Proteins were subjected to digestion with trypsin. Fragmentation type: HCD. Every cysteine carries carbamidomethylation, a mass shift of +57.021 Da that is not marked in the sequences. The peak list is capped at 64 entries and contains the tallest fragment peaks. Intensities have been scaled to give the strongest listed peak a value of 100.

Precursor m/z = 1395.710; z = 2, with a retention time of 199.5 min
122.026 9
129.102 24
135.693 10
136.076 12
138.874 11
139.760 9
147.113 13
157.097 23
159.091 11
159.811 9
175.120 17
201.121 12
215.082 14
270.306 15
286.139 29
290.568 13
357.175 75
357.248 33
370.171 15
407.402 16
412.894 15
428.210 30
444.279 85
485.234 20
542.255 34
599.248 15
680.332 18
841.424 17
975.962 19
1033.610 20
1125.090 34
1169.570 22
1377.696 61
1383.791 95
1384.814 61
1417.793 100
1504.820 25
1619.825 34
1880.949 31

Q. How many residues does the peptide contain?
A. Peptide length = 27 residues.

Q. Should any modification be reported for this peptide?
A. Yes. What should be reported: carbamylation on the N-terminus.

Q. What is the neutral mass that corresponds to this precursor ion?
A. That works out to 2789.405 Da: (m/z − 1.00728) × 2.

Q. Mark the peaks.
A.
* 147.113 = y1 +K
* 357.248 = y3 +PI
* 444.279 = y4 +S
* 1417.793 = y13
* 1504.820 = y14 +S
* 1619.825 = y15 +D
* 1880.949 = y17 +NF
* 1125.090 = y21^2
* 157.097 = b1 +(carb)-L
* 286.139 = b2 +E
* 357.175 = b3 +A
* 428.210 = b4 +A
* 485.234 = b5 +G
* 542.255 = b6 +G
* 129.102 = a1
* 201.121 = internal-SL

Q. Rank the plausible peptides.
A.
  (carb)-LEAAGGPSALNFDSPSSLFESLISPIK | high, 99%

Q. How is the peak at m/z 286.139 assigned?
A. You are looking at b2 at m/z 286.139, which corresponds to the first 2 residues (LE), charge 1+.

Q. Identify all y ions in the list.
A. y1, y3, y4, y13, y14, y15, y17 and y21.

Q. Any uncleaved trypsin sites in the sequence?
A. None present.

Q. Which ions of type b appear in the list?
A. b1, b2, b3, b4, b5 and b6.